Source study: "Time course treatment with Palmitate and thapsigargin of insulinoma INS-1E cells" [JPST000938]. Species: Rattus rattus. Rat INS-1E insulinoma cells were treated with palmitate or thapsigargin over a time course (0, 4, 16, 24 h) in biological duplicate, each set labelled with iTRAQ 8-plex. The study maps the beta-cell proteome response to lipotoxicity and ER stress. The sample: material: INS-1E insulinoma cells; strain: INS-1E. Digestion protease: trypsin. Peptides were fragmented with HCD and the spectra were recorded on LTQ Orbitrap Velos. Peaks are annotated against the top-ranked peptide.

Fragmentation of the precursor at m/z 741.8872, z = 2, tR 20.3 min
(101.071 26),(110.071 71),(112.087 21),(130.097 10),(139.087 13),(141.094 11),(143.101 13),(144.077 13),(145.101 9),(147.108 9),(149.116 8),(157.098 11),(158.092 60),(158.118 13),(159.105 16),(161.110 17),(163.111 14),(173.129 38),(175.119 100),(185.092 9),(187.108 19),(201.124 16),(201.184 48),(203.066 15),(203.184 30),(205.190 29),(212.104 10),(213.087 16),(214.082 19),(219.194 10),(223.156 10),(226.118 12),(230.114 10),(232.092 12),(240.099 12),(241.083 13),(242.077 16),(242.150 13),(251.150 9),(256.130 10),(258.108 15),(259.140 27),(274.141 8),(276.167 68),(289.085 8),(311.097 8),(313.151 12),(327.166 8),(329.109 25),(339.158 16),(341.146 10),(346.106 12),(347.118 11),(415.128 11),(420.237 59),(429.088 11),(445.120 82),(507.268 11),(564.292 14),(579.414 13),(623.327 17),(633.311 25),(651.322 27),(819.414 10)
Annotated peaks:
175.12  y1
276.17  y2
420.24  b1
507.27  b2
564.29  b3
651.32  b4
158.09  y1-NH3
259.14  y2-NH3
633.31  b4-H2O
819.41  b6-H2O
623.33  a4
214.08  internal SGS-H2O
232.09  internal SGS
256.13  internal SVS-H2O
274.14  internal SVS
101.07  Imm-Q
112.09  Imm-R-NH3
Best match: [iTRAQ8plex]-DSGSVSLQETR
Estimated probability: 0.99
Close rivals: none found
Calculated monoisotopic mass: 1481.7629 Da; Precursor mass error: -2.0 ppm; Matched intensity: 39%; Bond coverage: 6 of 10; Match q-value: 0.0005; From protein: STE20-like serine/threonine-protein kinase (Slk, O08815); Residues: 775-785